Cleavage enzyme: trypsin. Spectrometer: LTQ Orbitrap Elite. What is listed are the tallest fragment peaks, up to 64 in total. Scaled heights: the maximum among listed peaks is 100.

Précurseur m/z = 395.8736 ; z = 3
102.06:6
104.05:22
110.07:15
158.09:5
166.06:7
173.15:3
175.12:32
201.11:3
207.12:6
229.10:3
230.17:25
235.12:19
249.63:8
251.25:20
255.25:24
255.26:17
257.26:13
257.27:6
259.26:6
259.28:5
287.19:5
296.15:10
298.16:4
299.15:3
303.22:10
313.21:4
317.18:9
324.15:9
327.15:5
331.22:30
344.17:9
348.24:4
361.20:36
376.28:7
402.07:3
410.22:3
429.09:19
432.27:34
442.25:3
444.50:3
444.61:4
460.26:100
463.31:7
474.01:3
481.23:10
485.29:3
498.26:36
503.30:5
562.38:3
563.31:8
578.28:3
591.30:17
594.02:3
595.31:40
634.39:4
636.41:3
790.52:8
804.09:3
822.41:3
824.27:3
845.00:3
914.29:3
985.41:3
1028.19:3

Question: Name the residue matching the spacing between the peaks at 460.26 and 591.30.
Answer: Gap: 131.04 | Match: methionine (M) | Residue mass: 131.04

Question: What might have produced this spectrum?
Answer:
#1 (tmt)-TEMPHWR (prob. 99%)

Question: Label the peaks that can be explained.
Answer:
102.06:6 [E immonium]
104.05:22 [M immonium]
110.07:15 [H immonium]
158.09:5 [y1-NH3]
166.06:7 [?]
173.15:3 [?]
175.12:32 [y1]
201.11:3 [internal MP-CO]
207.12:6 [internal PH-CO]
229.10:3 [internal MP]
230.17:25 [whole tag]
235.12:19 [internal PH]
249.63:8 [y3++]
251.25:20 [?]
255.25:24 [?]
255.26:17 [?]
257.26:13 [?]
257.27:6 [?]
259.26:6 [?]
259.28:5 [?]
287.19:5 [?]
296.15:10 [internal HW-CO]
298.16:4 [y4++]
299.15:3 [?]
303.22:10 [a1]
313.21:4 [?]
317.18:9 [?]
324.15:9 [internal HW]
327.15:5 [?]
331.22:30 [b1]
344.17:9 [y2-NH3]
348.24:4 [?]
361.20:36 [y2]
376.28:7 [?]
402.07:3 [?]
410.22:3 [?]
429.09:19 [?]
432.27:34 [a2]
442.25:3 [b2-H2O]
444.50:3 [?]
444.61:4 [?]
460.26:100 [b2]
463.31:7 [?]
474.01:3 [?]
481.23:10 [y3-NH3]
485.29:3 [?]
498.26:36 [y3]
503.30:5 [?]
562.38:3 [?]
563.31:8 [a3]
578.28:3 [y4-NH3]
591.30:17 [b3]
594.02:3 [?]
595.31:40 [y4]
634.39:4 [?]
636.41:3 [?]
790.52:8 [?]
804.09:3 [?]
822.41:3 [?]
824.27:3 [?]
845.00:3 [?]
914.29:3 [?]
985.41:3 [?]
1028.19:3 [?]

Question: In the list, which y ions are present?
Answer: y1, y2, y3 and y4.

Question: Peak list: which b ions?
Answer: b1, b2 and b3.

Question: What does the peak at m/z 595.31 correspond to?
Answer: It is y4 at m/z 595.31: the last 4 residues (PHWR), charge 1+.